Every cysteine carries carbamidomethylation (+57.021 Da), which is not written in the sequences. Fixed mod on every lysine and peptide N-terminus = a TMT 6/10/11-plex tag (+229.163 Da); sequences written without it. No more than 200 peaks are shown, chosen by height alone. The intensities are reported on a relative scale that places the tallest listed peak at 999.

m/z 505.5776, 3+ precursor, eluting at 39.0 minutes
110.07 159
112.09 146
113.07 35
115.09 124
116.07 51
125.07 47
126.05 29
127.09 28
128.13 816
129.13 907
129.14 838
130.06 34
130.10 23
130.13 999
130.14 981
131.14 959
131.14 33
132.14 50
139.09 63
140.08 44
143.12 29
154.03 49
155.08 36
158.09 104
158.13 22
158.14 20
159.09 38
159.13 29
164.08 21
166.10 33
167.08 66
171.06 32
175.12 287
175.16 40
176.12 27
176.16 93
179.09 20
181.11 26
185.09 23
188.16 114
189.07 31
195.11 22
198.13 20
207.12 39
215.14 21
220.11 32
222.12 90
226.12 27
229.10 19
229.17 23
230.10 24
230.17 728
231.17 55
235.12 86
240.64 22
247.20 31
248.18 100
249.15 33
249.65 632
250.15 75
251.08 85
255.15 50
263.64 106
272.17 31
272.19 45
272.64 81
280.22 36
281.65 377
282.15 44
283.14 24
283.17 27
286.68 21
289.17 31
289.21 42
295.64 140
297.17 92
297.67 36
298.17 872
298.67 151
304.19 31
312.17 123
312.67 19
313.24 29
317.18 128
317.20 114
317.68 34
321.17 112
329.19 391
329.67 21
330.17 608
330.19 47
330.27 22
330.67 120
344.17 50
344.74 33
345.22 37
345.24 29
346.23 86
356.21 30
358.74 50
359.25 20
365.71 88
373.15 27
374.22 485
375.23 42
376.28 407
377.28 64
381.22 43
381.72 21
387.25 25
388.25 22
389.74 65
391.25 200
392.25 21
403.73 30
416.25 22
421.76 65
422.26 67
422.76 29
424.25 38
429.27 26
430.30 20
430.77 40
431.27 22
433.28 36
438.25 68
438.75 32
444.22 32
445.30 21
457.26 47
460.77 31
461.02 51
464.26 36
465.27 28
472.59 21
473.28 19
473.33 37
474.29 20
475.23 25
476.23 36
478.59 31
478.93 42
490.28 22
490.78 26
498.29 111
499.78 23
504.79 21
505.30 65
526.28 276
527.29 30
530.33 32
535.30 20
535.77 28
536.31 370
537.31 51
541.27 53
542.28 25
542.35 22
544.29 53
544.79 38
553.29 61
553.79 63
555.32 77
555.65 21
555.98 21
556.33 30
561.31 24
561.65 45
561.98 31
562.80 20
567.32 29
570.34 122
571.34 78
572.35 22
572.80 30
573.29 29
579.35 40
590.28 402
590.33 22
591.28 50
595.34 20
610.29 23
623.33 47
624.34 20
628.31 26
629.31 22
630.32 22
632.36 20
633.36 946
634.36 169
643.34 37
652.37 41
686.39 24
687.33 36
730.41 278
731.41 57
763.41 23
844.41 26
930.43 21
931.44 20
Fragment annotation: 376.28 -> y1 +K, 536.31 -> y2 +C, 633.36 -> y3 +P, 317.18 -> y3++, 730.41 -> y4 +P, 365.71 -> y4++, 317.20 -> b1 +S, 374.22 -> b2 +G, 356.21 -> b2-H2O, 457.26 -> b3-CH4SO, 590.28 -> b4-H3PO4, 687.33 -> b5-H3PO4, 289.21 -> a1, 346.23 -> a2, 230.17 -> whole tag, 128.13 -> reporter, 129.13 -> reporter, 129.14 -> reporter, 130.13 -> reporter, 130.14 -> reporter, 131.14 -> reporter, 131.14 -> reporter, 132.14 -> reporter 13C, 231.17 -> whole tag 13C, 317.68 -> y3++ 13C, 375.23 -> b2 13C, 377.28 -> y1 13C, 537.31 -> y2 13C, 591.28 -> b4-H3PO4 13C, 634.36 -> y3 13C, 731.41 -> y4 13C
Top candidate: SGM(ox)S(ph)PPPCK (0.99)
Modified residues: oxidation on M3 and phosphorylation on S4 | Monoisotopic mass: 1513.7076 Da | Error: +2.2 ppm | Protein: Epithelial splicing regulatory protein 2 (ESRP2, Q9H6T0) | Residues: 570-578

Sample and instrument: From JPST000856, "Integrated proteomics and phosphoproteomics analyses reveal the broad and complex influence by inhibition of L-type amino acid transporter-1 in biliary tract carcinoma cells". Taxon: Homo sapiens. Sample details: strain: KKU-213; material: biliary tract cancer cells; extract: IMAC phosphopeptide enrichment. The digestion used trypsin. Run on Q Exactive.